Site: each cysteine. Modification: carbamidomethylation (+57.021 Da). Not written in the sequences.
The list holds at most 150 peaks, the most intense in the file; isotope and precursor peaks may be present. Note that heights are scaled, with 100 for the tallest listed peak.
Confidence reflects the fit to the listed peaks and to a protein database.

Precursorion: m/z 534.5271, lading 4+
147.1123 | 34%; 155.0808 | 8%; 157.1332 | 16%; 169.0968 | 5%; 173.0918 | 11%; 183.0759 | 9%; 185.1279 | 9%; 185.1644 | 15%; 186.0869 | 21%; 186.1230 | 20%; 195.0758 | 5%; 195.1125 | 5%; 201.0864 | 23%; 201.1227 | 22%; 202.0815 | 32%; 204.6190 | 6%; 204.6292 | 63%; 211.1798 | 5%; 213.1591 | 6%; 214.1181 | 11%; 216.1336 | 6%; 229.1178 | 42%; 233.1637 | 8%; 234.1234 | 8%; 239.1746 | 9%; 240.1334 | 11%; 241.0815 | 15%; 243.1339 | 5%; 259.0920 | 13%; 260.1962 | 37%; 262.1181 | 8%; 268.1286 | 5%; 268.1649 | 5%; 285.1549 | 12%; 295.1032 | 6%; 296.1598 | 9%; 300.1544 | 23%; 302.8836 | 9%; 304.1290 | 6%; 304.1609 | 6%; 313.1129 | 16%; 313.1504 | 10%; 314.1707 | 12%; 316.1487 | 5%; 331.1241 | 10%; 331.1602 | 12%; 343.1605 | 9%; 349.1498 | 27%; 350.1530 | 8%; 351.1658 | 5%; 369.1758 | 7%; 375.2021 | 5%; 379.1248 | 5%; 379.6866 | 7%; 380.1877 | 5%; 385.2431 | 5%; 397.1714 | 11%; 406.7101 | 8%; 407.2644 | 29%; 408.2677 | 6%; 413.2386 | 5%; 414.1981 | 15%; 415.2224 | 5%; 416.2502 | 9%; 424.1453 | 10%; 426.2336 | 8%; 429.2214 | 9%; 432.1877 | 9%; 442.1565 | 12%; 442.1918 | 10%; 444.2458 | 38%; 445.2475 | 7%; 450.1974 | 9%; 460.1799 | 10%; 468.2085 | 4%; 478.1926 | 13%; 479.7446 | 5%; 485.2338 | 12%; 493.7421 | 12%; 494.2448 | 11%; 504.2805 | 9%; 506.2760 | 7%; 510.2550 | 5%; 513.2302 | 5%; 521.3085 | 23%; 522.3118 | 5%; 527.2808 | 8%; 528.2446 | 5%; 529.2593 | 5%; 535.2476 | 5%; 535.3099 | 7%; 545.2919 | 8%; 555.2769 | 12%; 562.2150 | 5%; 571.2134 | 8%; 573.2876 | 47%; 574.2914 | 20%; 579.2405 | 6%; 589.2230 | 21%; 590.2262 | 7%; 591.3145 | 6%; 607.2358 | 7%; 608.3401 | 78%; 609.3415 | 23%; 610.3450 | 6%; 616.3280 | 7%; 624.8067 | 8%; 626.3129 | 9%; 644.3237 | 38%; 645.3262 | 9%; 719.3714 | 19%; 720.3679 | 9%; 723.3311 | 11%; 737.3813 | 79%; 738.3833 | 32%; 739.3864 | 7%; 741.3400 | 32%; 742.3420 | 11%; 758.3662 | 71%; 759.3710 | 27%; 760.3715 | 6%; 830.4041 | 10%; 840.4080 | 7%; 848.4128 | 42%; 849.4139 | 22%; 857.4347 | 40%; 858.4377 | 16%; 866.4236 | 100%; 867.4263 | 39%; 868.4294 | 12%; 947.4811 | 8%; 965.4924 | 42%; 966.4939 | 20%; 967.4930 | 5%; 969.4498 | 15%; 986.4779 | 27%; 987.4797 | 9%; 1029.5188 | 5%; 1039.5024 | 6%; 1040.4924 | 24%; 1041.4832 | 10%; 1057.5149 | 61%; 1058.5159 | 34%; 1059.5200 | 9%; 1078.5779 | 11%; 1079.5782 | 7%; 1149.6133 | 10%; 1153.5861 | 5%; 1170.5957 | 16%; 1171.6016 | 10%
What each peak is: 147.1123 = y1 +K, 260.1962 = y2 +L, 407.2644 = y3 +F, 521.3085 = y4 +N, 608.3401 = y5 +S, 737.3813 = y6 +E, 866.4236 = y7 +E, 965.4924 = y8 +V, 1078.5779 = y9 +L, 1149.6133 = y10 +A, 216.1336 = b2 +KS, 331.1602 = b3 +D, 444.2458 = b4 +L, 573.2876 = b5 +E, 644.3237 = b6 +A, 758.3662 = b7 +N, 379.6866 = b7++, 857.4347 = b8 +V, 429.2214 = b8++, 986.4779 = b9 +E, 493.7421 = b9++, 1057.5149 = b10 +A, 529.2593 = b10++, 1170.5957 = b11 +L, 504.2805 = y4-NH3, 591.3145 = y5-NH3, 296.1598 = y5-NH3++, 719.3714 = y6-H2O, 848.4128 = y7-H2O, 947.4811 = y8-H2O, 313.1504 = b3-H2O, 426.2336 = b4-H2O, 555.2769 = b5-H2O, 626.3129 = b6-H2O, 741.3400 = b7-NH3, 840.4080 = b8-NH3, 969.4498 = b9-NH3, 485.2338 = b9-NH3++, 1039.5024 = b10-H2O, 1040.4924 = b10-NH3, 416.2502 = a4, 545.2919 = a5, 616.3280 = a6, 1029.5188 = a10, 157.1332 = internal-AL-CO, 173.0918 = internal-EA-CO, 183.0759 = internal-EA-H2O, 185.1279 = internal-AL, 185.1644 = internal-LV-CO, 186.0869 = internal-AN, 186.1230 = internal-NV-CO, 201.0864 = internal-EA, 201.1227 = internal-DL-CO, 202.0815 = internal-SN, 213.1591 = internal-LV, 214.1181 = internal-NV, 229.1178 = internal-DL, 234.1234 = internal-NF-CO, 241.0815 = internal-EE-H2O, 243.1339 = internal-LE, 259.0920 = internal-EE, 262.1181 = internal-NF, 285.1549 = internal-ANV, 300.1544 = internal-VEA, 313.1129 = internal-ESN-H2O, 314.1707 = internal-LEA, 316.1487 = internal-SDL, 331.1241 = internal-ESN, 343.1605 = internal-NVE, 349.1498 = internal-SNF, 375.2021 = internal-NFL, 413.2386 = internal-VEAL, 414.1981 = internal-EANV, 478.1926 = internal-ESNF, 350.1530 = internal-SNF M+1, 380.1877 = b7++ M+1, 408.2677 = y3 M+1, 445.2475 = b4 M+1, 494.2448 = b9++ M+1, 522.3118 = y4 M+1, 574.2914 = b5 M+1, 609.3415 = y5 M+1, 610.3450 = y5 M+2, 645.3262 = b6 M+1, 738.3833 = y6 M+1, 739.3864 = y6 M+2, 742.3420 = b7-NH3 M+1, 759.3710 = b7 M+1, 760.3715 = b7 M+2, 849.4139 = y7-H2O M+1, 858.4377 = b8 M+1, 867.4263 = y7 M+1, 868.4294 = y7 M+2, 966.4939 = y8 M+1, 967.4930 = y8 M+2, 987.4797 = b9 M+1, 1058.5159 = b10 M+1, 1059.5200 = b10 M+2, 1079.5782 = y9 M+1, 1171.6016 = b11 M+1
Best hit: KSDLEANVEALVEESNFLK - secure, 99%

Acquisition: Species sampled: Mus musculus. The sample: treatment: anti-MCCA antibody pull-down. The enzyme used for digestion was trypsin. The mass spectrometer used was Q Exactive, with HCD as the fragmentation method.